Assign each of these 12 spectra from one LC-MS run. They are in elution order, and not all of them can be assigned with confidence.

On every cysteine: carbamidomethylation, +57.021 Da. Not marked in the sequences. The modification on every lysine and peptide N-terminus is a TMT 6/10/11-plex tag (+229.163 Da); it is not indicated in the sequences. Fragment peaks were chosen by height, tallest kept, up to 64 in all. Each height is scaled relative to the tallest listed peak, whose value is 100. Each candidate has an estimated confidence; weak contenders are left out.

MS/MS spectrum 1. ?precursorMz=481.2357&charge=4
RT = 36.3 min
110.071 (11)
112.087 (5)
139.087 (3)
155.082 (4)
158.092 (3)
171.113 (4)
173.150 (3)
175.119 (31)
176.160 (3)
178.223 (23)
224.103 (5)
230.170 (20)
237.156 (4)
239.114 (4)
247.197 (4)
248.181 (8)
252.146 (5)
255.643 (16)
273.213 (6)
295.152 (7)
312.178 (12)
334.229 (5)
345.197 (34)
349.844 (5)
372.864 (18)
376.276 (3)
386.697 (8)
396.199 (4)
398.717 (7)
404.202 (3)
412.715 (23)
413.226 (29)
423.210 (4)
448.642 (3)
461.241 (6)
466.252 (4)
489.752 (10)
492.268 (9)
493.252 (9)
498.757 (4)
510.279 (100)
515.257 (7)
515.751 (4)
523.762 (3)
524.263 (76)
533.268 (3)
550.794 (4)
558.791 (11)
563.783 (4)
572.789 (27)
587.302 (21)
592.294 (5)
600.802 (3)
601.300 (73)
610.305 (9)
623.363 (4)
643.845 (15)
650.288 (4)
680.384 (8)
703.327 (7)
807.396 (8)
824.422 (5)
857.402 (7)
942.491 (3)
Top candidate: DHRGEPGS(ph)PGLPTHR, 0.99
Annotation: y4 at 510.279 | b8-H3PO4(2+) at 524.263 | b10-H3PO4(2+) at 601.300 | b1 at 345.197 | y1 at 175.119 | y3 at 413.226 | b9-H3PO4(2+) at 572.789 | b5(2+) at 412.715 | cleaved tag at 230.170 | y4(2+) at 255.643 | y2 at 312.178 | immonium H at 110.071 | b7(2+) at 489.752 | y4-NH3 at 493.252 | y4-H2O at 492.268 | y6 at 680.384 | b5-NH3 at 807.396 | y2-NH3 at 295.152 | b6(2+) at 461.241 | immonium R-NH3 at 112.087 | b5 at 824.422 | b10(2+) at 650.288 | internal-TH at 239.114 | internal-PG at 155.082 | internal-GL at 171.113 | y5 at 623.363 | y3-NH3 at 396.199 | b5-NH3(2+) at 404.202 | y1-NH3 at 158.092

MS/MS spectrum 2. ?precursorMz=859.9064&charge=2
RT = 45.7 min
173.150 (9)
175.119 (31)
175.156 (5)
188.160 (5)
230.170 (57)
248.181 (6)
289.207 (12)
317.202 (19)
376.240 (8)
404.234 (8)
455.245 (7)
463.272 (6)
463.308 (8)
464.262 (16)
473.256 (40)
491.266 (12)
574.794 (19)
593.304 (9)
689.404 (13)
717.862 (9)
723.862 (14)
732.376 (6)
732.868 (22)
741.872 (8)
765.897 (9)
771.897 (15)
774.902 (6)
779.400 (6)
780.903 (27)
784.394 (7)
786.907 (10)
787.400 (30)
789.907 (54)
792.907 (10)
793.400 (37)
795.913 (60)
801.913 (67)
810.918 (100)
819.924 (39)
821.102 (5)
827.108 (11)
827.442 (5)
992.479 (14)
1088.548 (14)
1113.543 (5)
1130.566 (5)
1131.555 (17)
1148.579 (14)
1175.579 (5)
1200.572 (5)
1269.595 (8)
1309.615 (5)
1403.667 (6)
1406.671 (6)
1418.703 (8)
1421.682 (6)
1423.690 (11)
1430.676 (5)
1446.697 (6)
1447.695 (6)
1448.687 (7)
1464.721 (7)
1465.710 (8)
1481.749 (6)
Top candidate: SSS(ph)PSSQREFAAR, 0.99
Annotation: p-H3PO4(2+) at 810.918 | cleaved tag at 230.170 | b3-H3PO4 at 473.256 | y1 at 175.119 | b1 at 317.202 | y10(2+) at 574.794 | y10-NH3 at 1131.555 | y4 at 464.262 | y10 at 1148.579 | b12-H3PO4(2+) at 723.862 | a1 at 289.207 | y5 at 593.304 | b2 at 404.234 | a2 at 376.240 | y6-NH3 at 732.376 | y10-H2O at 1130.566

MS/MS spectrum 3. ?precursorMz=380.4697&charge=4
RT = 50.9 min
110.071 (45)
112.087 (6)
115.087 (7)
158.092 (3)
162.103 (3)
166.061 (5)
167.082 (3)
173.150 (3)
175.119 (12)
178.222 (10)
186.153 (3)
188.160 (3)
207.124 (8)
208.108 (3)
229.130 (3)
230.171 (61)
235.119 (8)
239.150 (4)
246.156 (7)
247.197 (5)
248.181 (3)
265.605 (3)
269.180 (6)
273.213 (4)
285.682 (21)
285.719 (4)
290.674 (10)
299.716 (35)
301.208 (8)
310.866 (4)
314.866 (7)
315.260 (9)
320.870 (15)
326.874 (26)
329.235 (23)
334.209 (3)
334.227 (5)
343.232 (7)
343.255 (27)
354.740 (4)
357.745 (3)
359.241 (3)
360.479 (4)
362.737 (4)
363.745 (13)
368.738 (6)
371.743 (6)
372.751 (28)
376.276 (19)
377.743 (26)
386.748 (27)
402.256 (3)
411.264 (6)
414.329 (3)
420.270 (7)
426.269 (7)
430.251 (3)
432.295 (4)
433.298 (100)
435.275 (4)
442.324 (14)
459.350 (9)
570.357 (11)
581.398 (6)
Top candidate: LVRSS(ph)PHGK, 0.80 / LVRS(ph)SPHGK, 0.15
The peaks do not settle the modification site.
Annotation, assuming the first: y2 at 433.298 | cleaved tag at 230.171 | immonium H at 110.071 | b3(2+) at 299.716 | b1 at 343.255 | b5-H3PO4(2+) at 377.743 | y3(2+) at 285.682 | y1 at 376.276 | b2 at 442.324 | y3 at 570.357 | a1 at 315.260 | internal-PH at 235.119 | internal-PH-CO at 207.124 | b4(2+) at 343.232 | b6-H3PO4(2+) at 426.269 | b3-NH3 at 581.398 | immonium R-NH3 at 112.087 | b4-H2O(2+) at 334.227 | a2 at 414.329 | y4(2+) at 334.209

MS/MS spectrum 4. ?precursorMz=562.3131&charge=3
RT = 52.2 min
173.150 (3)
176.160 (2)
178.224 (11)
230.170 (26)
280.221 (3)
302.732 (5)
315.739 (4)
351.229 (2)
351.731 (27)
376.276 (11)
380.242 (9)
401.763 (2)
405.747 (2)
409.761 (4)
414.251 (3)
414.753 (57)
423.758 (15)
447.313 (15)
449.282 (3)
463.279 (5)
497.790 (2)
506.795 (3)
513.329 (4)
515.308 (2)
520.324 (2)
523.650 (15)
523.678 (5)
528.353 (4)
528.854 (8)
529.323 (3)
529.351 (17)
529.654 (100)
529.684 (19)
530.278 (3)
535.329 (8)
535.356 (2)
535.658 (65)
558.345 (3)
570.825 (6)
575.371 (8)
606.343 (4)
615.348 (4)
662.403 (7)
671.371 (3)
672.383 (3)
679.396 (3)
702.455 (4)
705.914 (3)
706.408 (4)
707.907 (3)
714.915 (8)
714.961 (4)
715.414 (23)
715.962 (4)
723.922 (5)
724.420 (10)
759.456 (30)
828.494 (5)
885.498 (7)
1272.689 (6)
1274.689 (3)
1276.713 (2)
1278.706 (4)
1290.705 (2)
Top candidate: KDGS(ph)PSQAK, 0.99
Annotation: p-H3PO4(3+) at 529.654 | b4-H3PO4(2+) at 414.753 | y5 at 759.456 | b2(2+) at 351.731 | cleaved tag at 230.170 | y2 at 447.313 | y1 at 376.276 | b3(2+) at 380.242 | y3 at 575.371 | y4 at 662.403 | y7-H3PO4 at 885.498 | b7-H3PO4(2+) at 570.825 | b4-H3PO4 at 828.494 | b5-H3PO4(2+) at 463.279 | b8-H3PO4(2+) at 606.343 | b2 at 702.455 | b6-H3PO4(2+) at 506.795 | y3-NH3 at 558.345

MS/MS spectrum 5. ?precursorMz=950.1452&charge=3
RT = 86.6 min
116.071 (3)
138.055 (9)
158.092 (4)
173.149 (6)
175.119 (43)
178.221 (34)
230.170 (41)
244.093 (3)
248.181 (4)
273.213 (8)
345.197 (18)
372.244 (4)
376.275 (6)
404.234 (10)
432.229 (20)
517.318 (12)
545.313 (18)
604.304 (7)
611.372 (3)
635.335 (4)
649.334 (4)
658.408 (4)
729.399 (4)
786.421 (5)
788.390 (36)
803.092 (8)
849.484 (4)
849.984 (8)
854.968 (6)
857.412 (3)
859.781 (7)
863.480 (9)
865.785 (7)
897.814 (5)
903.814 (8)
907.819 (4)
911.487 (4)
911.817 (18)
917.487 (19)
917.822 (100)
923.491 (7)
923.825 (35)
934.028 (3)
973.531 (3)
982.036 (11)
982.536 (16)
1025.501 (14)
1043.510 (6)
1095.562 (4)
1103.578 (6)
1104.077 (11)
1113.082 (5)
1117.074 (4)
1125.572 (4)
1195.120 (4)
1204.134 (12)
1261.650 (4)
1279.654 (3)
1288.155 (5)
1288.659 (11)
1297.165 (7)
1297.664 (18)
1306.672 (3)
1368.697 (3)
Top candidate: DSLPSGPREEAKPAS(ph)PSSVQDR, 0.99
Annotation: y1 at 175.119 | cleaved tag at 230.170 | y7 at 788.390 | b2 at 432.229 | p-H3PO4(3+) at 917.487 | b3 at 545.313 | b10 at 1297.664 | b1 at 345.197 | b15-H3PO4(2+) M+1 at 982.536 | y10-H3PO4 at 1025.501 | a3 at 517.318 | y19-H3PO4(2+) M+1 at 1104.077 | b15-H3PO4(2+) at 982.036 | a2 at 404.234 | b12(2+) at 863.480 | y5 at 604.304 | b12-NH3(2+) at 854.968 | y19-H3PO4(2+) at 1103.578 | b6 at 786.421 | y1-NH3 at 158.092 | b10(2+) at 649.334 | b5 at 729.399 | y8-H3PO4 at 857.412 | b10-H2O at 1279.654 | b11 at 1368.697

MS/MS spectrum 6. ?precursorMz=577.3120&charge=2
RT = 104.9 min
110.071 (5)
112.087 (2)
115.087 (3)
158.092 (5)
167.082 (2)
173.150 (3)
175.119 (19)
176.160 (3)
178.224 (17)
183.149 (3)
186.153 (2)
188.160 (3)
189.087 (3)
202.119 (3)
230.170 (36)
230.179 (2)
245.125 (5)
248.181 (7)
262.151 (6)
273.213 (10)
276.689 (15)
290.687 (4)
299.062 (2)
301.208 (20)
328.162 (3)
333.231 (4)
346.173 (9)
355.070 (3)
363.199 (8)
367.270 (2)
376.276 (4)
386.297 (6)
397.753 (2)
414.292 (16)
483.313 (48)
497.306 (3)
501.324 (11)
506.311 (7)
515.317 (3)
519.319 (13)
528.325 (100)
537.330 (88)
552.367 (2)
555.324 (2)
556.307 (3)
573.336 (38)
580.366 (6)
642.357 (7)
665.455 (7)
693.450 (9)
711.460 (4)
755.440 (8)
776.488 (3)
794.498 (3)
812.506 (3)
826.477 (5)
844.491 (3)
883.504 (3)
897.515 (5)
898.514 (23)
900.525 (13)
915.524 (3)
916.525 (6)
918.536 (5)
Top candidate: ALS(ph)PITSR, 0.99
Annotation: p-H3PO4(2+) at 528.325 | b3-H3PO4 at 483.313 | y5 at 573.336 | cleaved tag at 230.170 | b1 at 301.208 | y1 at 175.119 | b2 at 414.292 | a1 at 273.213 | b5-H3PO4 at 693.450 | y3-NH3 at 346.173 | y3 at 363.199 | y7-H3PO4 at 755.440 | y6-H3PO4 at 642.357 | y2 at 262.151 | b4-H3PO4 at 580.366 | a2 at 386.297 | y2-NH3 at 245.125 | y1-NH3 at 158.092 | b6-H3PO4 at 794.498 | internal-TS at 189.087 | y5-NH3 at 556.307 | y5-H2O at 555.324 | immonium R-NH3 at 112.087

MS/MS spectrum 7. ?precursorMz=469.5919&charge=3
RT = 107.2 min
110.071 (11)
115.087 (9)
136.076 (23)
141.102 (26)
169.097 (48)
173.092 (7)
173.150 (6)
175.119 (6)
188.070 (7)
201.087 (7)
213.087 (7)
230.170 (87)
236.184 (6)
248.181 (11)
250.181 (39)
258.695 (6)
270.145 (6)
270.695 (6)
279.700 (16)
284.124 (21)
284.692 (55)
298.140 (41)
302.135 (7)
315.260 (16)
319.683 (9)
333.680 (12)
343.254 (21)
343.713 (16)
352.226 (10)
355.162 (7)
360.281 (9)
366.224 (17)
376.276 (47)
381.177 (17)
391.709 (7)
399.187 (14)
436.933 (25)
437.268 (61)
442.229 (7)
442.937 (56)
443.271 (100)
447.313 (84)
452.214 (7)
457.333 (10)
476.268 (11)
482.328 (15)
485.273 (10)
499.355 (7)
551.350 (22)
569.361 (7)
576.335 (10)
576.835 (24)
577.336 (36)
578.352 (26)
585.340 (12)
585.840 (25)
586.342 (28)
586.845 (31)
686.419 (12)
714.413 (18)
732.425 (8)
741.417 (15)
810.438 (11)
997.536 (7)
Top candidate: IRS(ph)YMAK, 0.99
Annotation: cleaved tag at 230.170 | y2 at 447.313 | b3-H3PO4(2+) at 284.692 | y1 at 376.276 | b2(2+) at 250.181 | y3 at 578.352 | p-H3PO4(3+) at 436.933 | immonium Y at 136.076 | b1 at 343.254 | b4-H3PO4(2+) at 366.224 | a1 at 315.260 | b2-NH3 at 482.328 | y4 at 741.417 | b3(2+) at 333.680 | y5-H3PO4 at 810.438 | b2 at 499.355

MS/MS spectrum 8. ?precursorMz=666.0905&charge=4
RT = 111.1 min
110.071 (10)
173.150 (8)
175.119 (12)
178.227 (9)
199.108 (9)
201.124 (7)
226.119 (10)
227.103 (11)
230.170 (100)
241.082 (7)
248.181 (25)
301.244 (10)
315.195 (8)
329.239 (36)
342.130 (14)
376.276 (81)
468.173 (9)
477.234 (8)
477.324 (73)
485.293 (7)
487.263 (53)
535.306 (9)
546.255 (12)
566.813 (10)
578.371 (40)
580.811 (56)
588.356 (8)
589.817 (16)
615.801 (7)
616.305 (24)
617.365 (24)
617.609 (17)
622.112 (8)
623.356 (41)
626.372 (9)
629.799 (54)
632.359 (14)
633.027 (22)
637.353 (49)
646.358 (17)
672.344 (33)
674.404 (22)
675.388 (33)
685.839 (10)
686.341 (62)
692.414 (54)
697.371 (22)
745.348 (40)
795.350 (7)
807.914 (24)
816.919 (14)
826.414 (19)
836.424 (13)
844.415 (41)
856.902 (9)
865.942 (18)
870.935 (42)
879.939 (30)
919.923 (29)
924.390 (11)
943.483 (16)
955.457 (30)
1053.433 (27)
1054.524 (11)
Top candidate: SCS(ph)QEKIPEDGSLNTTK, 0.85 / S(ph)CSQEKIPEDGSLNTTK, 0.15
The peaks do not settle the modification site.
Annotation, assuming the first: cleaved tag at 230.170 | y1 at 376.276 | y2 at 477.324 | b7(2+) at 686.341 | b6-H3PO4(2+) at 580.811 | y4 at 692.414 | b6(2+) at 629.799 | b7-H3PO4(2+) at 637.353 | y3 at 578.371 | y4-NH3 at 675.388 | b12-H3PO4(2+) at 879.939 | b12-H2O(2+) at 919.923 | b10-H3PO4(2+) at 807.914 | y4-H2O at 674.404 | internal-PED at 342.130 | b11-H3PO4(2+) at 836.424 | b3-H3PO4 at 546.255 | internal-PE at 227.103 | b10(2+) at 856.902 | internal-PE-CO at 199.108 | b2 at 477.234 | internal-SL at 201.124

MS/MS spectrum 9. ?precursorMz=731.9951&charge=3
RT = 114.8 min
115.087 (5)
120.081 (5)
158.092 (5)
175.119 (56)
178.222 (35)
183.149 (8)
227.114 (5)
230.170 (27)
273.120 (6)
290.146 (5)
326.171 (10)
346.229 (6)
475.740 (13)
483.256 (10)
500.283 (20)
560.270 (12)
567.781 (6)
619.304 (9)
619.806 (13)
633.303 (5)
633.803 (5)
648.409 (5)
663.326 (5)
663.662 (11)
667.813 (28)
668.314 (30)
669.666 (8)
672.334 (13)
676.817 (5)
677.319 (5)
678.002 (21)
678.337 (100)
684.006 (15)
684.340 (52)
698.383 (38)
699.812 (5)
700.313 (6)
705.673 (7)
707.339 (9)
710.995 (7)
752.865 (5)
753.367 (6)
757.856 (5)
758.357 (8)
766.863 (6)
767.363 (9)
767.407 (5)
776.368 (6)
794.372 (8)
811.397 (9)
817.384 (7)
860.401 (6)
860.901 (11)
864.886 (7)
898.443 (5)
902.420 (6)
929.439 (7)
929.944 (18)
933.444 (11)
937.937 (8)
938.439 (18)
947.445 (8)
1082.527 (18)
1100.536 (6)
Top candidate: M(ox)SCFSRPSMS(ph)PTPLDR, 0.85 / M(ox)S(ph)CFSRPSMSPTPLDR, 0.10
The peaks do not settle the modification site.
Annotation, assuming the first: y1 at 175.119 | y6 at 698.383 | cleaved tag at 230.170 | y4 at 500.283 | y10-H3PO4 at 1082.527 | b3-CH4SO at 560.270 | y15-H3PO4(2+) M+1 at 860.901 | y4-NH3 at 483.256 | internal-PLD at 326.171 | b4-CH4SO at 707.339 | b5-CH4SO at 794.372 | y15-H3PO4(2+) at 860.401 | b10-H3PO4(2+) M+1 at 700.313 | y2-NH3 at 273.120 | y12-H3PO4(2+) at 663.326 | y1-NH3 at 158.092 | b10-H3PO4(2+) at 699.812 | y2 at 290.146 | y7-H3PO4 at 767.407 | immonium F at 120.081 | y8-H3PO4 at 898.443

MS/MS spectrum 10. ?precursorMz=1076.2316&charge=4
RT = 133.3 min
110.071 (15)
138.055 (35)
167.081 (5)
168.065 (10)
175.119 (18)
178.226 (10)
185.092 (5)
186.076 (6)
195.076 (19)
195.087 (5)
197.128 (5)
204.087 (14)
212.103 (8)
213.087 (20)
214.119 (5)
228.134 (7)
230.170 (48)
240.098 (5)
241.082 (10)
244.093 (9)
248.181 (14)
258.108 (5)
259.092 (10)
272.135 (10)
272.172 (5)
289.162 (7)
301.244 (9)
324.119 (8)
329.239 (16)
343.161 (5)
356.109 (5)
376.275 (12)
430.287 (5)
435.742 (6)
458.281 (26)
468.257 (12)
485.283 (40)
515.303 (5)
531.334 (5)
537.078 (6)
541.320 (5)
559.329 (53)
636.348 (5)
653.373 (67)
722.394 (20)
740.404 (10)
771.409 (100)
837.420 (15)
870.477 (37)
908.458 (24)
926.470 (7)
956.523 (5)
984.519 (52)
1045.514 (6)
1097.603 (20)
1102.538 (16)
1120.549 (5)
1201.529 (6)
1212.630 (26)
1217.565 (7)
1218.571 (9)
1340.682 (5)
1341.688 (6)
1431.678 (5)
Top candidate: VETPDVNLDQEEEIQM(ox)ETDEGQGGVNGHADS(ph)PAPVNR, 0.98
Annotation: b5 at 771.409 | y6 at 653.373 | b3 at 559.329 | b7 at 984.519 | cleaved tag at 230.170 | y4 at 485.283 | b6 at 870.477 | b2 at 458.281 | b9 at 1212.630 | y9-H3PO4 at 908.458 | internal-PD at 213.087 | b8 at 1097.603 | y7-H3PO4 at 722.394 | y1 at 175.119 | b1 at 329.239 | y11-H3PO4 at 1102.538 | y8-H3PO4 at 837.420 | immonium H at 110.071 | y4-NH3 at 468.257 | internal-EE at 259.092 | y2-NH3 at 272.135 | internal-EE-H2O at 241.082 | internal-DQ at 244.093 | a1 at 301.244 | y2 at 289.162 | internal-NL at 228.134 | y10-H3PO4 at 1045.514 | b10 M+1 at 1341.688 | a2 at 430.287 | internal-QE at 258.108 | internal-QE-H2O at 240.098 | internal-VN at 214.119 | internal-GH at 195.087 | y6-NH3 at 636.348 | a7 at 956.523 | internal-PV at 197.128 | internal-NLD at 343.161 | a3 at 531.334 | b10 at 1340.682 | b3-H2O at 541.320 | internal-PD-CO at 185.092

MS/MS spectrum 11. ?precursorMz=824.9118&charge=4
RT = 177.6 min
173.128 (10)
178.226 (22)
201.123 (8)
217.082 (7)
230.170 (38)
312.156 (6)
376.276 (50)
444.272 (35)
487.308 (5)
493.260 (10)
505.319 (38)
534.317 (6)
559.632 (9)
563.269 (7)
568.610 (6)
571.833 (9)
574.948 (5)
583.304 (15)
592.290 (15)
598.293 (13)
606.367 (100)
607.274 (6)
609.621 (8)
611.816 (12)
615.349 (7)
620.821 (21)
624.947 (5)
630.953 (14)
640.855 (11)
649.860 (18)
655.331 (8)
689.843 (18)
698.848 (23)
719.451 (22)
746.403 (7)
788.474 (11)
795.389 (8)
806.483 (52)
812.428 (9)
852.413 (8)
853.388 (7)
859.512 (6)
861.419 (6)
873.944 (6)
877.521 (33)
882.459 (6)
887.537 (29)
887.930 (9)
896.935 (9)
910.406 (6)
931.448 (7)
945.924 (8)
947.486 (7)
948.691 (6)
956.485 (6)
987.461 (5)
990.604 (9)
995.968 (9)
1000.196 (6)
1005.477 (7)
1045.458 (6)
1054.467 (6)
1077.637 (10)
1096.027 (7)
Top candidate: SSKGS(ph)PTGSS(ph)PNNASELSLASLTEK, 0.50 / S(ph)SKGSPTGSS(ph)PNNASELSLASLTEK, 0.15 / SS(ph)KGSPTGSS(ph)PNNASELSLASLTEK, 0.10 / SSKGS(ph)PTGS(ph)SPNNASELSLASLTEK, 0.10
The peaks do not settle the modification site.
Annotation, assuming the first: y3 at 606.367 | y5 at 806.483 | y1 at 376.276 | cleaved tag at 230.170 | y2 at 505.319 | b5-H3PO4(2+) at 444.272 | y6 at 877.521 | b5-H3PO4 at 887.537 | b10-H3PO4(2+) at 698.848 | y4 at 719.451 | b8(2+) at 620.821 | b7-H2O(2+) at 583.304 | b8-H2O(2+) at 611.816 | y5-H2O at 788.474 | y8 at 1077.637 | internal-LS-CO at 173.128 | b5(2+) at 493.260 | b8-H3PO4(2+) at 571.833 | y7 at 990.604 | b14-H3PO4(2+) at 896.935 | b9-H2O(2+) at 655.331 | internal-LS at 201.123 | b14(2+) at 945.924 | internal-SE at 217.082 | b12(2+) at 853.388 | b9-H3PO4(2+) at 615.349 | y6-H2O at 859.512 | b16-NH3(2+) at 1045.458 | b13-H3PO4(2+) at 861.419 | b13(2+) at 910.406 | y2-H2O at 487.308

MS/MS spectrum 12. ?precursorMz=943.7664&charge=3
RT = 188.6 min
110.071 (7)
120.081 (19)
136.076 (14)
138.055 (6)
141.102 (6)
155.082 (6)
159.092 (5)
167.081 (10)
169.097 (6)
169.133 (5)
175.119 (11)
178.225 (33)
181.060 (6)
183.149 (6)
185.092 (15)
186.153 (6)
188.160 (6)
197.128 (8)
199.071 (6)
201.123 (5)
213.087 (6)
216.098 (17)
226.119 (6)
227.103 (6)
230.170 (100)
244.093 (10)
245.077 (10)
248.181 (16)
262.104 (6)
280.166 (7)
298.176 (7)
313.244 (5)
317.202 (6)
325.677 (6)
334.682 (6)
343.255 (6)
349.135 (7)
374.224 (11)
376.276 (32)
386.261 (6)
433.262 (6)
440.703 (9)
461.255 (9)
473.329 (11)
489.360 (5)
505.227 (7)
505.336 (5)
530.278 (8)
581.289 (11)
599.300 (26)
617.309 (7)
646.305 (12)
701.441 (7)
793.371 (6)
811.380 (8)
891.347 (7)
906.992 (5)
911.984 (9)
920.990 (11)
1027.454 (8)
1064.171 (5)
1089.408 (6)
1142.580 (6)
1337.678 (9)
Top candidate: SGSSS(ph)PDS(ph)EITELKFPSISQD, 0.40 / SGSS(ph)SPDS(ph)EITELKFPSISQD, 0.20 / SGSSS(ph)PDSEIT(ph)ELKFPSISQD, 0.15 / SGSS(ph)SPDSEIT(ph)ELKFPSISQD, 0.05
The peaks do not settle the modification site.
Annotation, assuming the first: cleaved tag at 230.170 | immonium F at 120.081 | y6 at 646.305 | b2 at 374.224 | y2-NH3 at 245.077 | y2-H2O at 244.093 | b3 at 461.255 | b4-H2O at 530.278 | y3 at 349.135 | b5-H3PO4 at 617.309 | y7 at 793.371 | b1 at 317.202 | y2 at 262.104 | a3 at 433.262

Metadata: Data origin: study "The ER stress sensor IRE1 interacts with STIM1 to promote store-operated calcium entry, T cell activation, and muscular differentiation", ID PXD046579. The material is from Mus musculus. Phosphoproteomic comparison of IRE1 knockout mouse embryonic fibroblasts with knockout cells re-expressing HA-tagged IRE1, grown in 25 mM glucose medium. Biological replicates of both genotypes were TMT-labelled, pooled and analysed in a single multiplexed run after phosphopeptide enrichment. Experimental condition: strain: mouse embryonic fibroblasts; material: cells; medium: 25 mM glucose medium; extract: Fe-NTA phosphopeptide enrichment; mixed genotypes: IRE1 knockout and IRE1 knockout with IRE1-HA re-expression. Proteolysis: trypsin. MS instrument: Orbitrap Fusion Lumos | fragmentation: HCD.